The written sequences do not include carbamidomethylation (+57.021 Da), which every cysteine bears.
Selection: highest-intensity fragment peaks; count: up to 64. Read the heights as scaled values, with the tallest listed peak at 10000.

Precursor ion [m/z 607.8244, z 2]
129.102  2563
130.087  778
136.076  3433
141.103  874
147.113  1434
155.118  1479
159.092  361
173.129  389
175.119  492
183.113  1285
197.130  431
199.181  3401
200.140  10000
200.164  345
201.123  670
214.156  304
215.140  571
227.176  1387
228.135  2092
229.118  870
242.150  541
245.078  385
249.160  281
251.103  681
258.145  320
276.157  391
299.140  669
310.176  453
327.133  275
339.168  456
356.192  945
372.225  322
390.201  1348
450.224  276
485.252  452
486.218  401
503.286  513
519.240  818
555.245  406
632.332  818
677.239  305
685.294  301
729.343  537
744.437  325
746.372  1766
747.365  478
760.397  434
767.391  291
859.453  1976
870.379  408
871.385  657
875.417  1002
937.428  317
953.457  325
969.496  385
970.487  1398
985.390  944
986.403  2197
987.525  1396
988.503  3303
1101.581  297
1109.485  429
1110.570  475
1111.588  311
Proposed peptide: NIQINLENEK
Confidence in the match: firm
Modified residues: none
Molecular formula: C51H87N15O19
Calculated monoisotopic mass: 1213.6303 Da
Share of listed intensity explained: 48%
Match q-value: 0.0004
Residues the ladder does not order: N1-I2
Peak assignments:
y1	147.113
y2	276.157
y3	390.201
y4	519.240
y5	632.332
y6	746.372
y7	859.453
y8	987.525
b2	228.135
b3	356.192
y1-18	129.102
y1-17	130.087
y2-18	258.145
y6-17	729.343
y8-18	969.496
y8-17	970.487
y8-18^2+	485.252
b3-17	339.168
a2	200.140
IQ-28 internal	214.156
IQ internal	242.150
LENE internal	486.218

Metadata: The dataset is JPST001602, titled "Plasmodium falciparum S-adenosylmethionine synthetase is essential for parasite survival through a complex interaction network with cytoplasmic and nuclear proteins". Sample conditions: organism: Plasmodium falciparum; strain: NF54; extract: streptavidin pull-down of biotinylated proteins; method: nanoLC-MS/MS Orbitrap Exploris 480 DDA positive mode. Protease: trypsin. Peptide fragmentation: HCD.